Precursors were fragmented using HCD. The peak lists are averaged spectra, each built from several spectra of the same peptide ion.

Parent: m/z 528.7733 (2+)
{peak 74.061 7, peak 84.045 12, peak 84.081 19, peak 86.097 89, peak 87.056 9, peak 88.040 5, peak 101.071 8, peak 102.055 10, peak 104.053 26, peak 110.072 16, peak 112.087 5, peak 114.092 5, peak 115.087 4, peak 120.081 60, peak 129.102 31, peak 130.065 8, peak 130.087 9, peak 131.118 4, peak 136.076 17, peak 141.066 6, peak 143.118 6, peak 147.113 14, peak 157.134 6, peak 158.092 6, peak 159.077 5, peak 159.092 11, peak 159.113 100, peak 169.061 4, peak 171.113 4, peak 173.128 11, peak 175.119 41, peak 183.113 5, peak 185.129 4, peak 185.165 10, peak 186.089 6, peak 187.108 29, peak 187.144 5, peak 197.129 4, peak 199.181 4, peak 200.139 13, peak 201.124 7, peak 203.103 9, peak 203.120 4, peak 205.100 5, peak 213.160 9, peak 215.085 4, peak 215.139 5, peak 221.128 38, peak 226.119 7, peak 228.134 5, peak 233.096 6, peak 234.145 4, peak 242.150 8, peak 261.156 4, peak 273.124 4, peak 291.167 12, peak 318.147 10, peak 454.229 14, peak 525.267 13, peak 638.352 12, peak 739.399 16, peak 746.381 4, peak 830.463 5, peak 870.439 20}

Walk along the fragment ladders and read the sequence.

Since the precursor at m/z 528.7733 has charge 2+, its neutral mass is 1055.532 Da.

y series | from C-terminus | start H2O + H+ (19.018):
y1 147.113: +128.095 = K
y2 234.145: +87.032 = S
y3 291.167: +57.022 = G
y4 454.229: +163.062 = Y
y5 525.267: +71.038 = A
y6 638.352: +113.085 = L/I
y7 739.399: +101.047 = T
y8 870.439: +131.040 = M
Mass difference, last y ion to MH+: 186.10 = maybe S + V; order not shown

From a start of one proton (1.007), the b ions read from the N-terminal end:
b2 187.108: +186.101 = maybe S + V; order not shown
b3 318.147: +131.039 = M

From these steps alone: (186.101 Da)MTLAYGSK. Mass does not tell L from I, so L stands for either.

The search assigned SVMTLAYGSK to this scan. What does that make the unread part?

186.101: SV, 186.100 by calculation
Peptide mass: 1055.532 Da (calculated).

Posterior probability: 99%
Ions assigned: {"y1": 147.113, "y2": 234.145, "y3": 291.167, "y4": 454.229, "y5": 525.267, "y6": 638.352, "y7": 739.399, "y8": 870.439, "b2": 187.108, "b3": 318.147, "y1-H2O": 129.102, "y1-NH3": 130.087, "a2": 159.113, "internal LA-CO": 157.134, "internal LA": 185.129, "internal TL-CO": 187.144, "internal TL-H2O": 197.129, "internal MT-CO": 205.100, "internal MT-H2O": 215.085, "internal TL": 215.139, "internal MT": 233.096, "imm T": 74.061, "imm K-NH3": 84.081, "imm L/I": 86.097, "imm M": 104.053, "imm Y": 136.076}